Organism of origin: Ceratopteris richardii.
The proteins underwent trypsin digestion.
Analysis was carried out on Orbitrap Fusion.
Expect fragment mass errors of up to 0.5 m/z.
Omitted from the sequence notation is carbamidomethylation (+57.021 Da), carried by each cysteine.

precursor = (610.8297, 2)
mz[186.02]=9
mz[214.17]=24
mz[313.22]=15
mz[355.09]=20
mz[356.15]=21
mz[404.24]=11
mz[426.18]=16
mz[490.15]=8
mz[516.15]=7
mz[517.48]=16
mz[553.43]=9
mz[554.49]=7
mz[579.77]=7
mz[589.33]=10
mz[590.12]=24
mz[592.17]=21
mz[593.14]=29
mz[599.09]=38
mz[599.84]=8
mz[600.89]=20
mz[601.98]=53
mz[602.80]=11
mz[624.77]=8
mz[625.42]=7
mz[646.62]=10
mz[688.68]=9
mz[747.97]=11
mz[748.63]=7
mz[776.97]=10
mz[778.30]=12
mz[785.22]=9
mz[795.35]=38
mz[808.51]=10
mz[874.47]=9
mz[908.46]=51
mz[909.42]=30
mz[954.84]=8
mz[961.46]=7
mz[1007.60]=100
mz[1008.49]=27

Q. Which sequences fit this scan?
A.
  NVVLDEFGTVK [99%]

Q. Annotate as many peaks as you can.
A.
ion	m/z
y4	404.24
y7	795.35
y8	908.46
y9	1007.60
b2	214.17
b3	313.22
b4	426.18
b8	874.47
y7-NH3	778.30
a2	186.02
precursor-H2O^2+	601.98
y8 iso1	909.42
y9 iso1	1008.49

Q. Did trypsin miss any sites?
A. There are none.

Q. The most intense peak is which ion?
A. The ion y9 gives the peak at m/z 1007.60; it corresponds to the last 9 residues (VLDEFGTVK), charge 1+.

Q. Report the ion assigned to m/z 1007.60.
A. Ion y9 is the peak at m/z 1007.60: the last 9 residues (VLDEFGTVK), charge 1+.